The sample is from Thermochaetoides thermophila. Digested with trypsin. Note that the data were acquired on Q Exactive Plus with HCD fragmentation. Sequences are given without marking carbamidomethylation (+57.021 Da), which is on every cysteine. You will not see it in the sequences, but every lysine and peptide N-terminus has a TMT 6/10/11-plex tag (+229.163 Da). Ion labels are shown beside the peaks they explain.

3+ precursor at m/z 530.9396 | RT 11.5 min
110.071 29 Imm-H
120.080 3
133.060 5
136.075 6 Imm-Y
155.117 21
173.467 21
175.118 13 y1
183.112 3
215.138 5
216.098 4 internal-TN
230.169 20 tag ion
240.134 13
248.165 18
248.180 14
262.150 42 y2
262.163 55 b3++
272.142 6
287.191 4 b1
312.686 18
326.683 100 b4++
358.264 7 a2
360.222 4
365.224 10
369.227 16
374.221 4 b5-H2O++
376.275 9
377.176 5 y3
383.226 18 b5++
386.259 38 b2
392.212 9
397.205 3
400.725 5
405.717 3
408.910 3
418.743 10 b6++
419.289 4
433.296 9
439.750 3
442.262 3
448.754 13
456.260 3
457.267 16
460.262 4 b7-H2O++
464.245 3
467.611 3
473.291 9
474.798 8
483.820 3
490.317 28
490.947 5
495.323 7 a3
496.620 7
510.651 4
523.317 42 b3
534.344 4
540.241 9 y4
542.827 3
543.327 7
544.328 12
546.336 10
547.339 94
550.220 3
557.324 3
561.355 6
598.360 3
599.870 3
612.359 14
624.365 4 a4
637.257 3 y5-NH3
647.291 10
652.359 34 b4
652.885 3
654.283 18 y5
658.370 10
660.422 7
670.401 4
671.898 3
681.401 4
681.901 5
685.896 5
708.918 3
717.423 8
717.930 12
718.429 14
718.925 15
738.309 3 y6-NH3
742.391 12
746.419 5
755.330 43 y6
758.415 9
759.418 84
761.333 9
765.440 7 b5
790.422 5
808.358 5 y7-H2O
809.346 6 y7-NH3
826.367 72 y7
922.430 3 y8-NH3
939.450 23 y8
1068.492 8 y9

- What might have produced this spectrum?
  1. GVHEIATNYDSR, probability 0.99

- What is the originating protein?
  Putative inositol polyphosphate protein (CTHT_0061260, G0SF95, Chaetomium thermophilum), residues 593 to 604.